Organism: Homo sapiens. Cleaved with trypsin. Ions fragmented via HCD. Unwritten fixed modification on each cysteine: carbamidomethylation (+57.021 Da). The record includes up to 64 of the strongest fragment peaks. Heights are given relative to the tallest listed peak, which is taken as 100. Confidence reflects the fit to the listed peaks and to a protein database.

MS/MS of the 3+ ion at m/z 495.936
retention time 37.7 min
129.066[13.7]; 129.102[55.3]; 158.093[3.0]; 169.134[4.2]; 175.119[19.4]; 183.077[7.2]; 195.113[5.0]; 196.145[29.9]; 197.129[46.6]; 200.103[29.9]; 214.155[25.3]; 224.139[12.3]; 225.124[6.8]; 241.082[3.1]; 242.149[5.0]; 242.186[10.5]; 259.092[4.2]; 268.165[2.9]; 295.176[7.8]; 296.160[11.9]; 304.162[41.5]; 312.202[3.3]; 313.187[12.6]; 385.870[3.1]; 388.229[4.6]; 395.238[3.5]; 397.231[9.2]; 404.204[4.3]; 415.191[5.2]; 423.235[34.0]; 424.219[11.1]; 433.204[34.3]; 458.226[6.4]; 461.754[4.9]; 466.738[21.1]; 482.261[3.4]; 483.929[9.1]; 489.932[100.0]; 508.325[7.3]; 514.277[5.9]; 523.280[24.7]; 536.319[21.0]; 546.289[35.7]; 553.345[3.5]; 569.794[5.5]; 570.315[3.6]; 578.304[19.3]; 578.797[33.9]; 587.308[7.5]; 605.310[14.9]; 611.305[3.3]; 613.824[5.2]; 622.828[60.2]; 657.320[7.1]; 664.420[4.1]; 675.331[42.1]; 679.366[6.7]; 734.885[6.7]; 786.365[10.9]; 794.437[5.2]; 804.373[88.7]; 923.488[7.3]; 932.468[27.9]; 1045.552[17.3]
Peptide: QIAQLKEELQ[+0.9840]ER
Estimated probability: 0.99
Next best: none found
Formula: C63H108N18O23
Monoisotopic mass: 1484.7835 Da
Cleavages seen: 11 of 11
Taxon: Homo sapiens
Neutral mass: 1484.786 Da
Explained peaks: 175.119 (y1) | 304.162 (y2) | 433.204 (y3) | 546.289 (y4) | 675.331 (y5) | 804.373 (y6) | 932.468 (y7) | 466.738 (y7++) | 1045.552 (y8) | 523.280 (y8++) | 587.308 (y9++) | 622.828 (y10++) | 679.366 (y11++) | 242.149 (b2) | 313.187 (b3) | 158.093 (y1-NH3) | 415.191 (y3-H2O) | 657.320 (y5-H2O) | 786.365 (y6-H2O) | 458.226 (y7-NH3++) | 514.277 (y8-H2O++) | 578.304 (y9-H2O++) | 578.797 (y9-NH3++) | 613.824 (y10-H2O++) | 224.139 (b2-H2O) | 225.124 (b2-NH3) | 295.176 (b3-H2O) | 296.160 (b3-NH3) | 423.235 (b4-H2O) | 424.219 (b4-NH3) | 536.319 (b5-H2O) | 664.420 (b6-H2O) | 794.437 (b7-NH3) | 397.231 (b7-H2O++) | 923.488 (b8-NH3) | 461.754 (b8-H2O++) | 214.155 (a2) | 489.932 (precursor-H2O+++) | 200.103 (int. AQ) | 241.082 (int. EE-H2O) | 242.186 (int. LK) | 259.092 (int. EE)